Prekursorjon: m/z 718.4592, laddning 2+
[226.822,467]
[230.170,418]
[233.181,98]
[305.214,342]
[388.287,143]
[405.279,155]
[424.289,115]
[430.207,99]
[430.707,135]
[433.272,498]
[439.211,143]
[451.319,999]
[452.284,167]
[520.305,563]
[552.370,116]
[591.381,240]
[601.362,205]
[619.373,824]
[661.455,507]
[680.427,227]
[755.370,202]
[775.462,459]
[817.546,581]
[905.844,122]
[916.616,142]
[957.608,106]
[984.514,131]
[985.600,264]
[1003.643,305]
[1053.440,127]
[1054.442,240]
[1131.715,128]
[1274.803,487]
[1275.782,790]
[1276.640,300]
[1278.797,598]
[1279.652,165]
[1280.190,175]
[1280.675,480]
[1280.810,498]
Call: [+304.2071]-QSVVGPIK[+304.2071] (confident)
Monoisotopic mass: 1434.9055 Da
Precursor mass error: -1.2 ppm
Precursor neutral mass: 1434.904 Da
Residues the ladder does not order: V4-G5, P6-I7
Annotation: 451.319 y1+; 619.373 b3+; 817.546 y5+; 520.305 b2+; 661.455 y3+; 433.272 b1+; 775.462 b5+; 305.214 tag ion; 1003.643 y7+; 985.600 b7+; 591.381 a3+; 601.362 b3-H2O+; 405.279 a1+; 916.616 y6+; 957.608 a7+

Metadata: The analysed material came from Bdellovibrio bacteriovorus HD100. Sample conditions: strain: HD100 and K-12 MG1655; material: cell pellet; genotype: wild type; medium: Ca/HEPES buffer. The proteins had been digested by trypsin. Spectra from Orbitrap Fusion Lumos.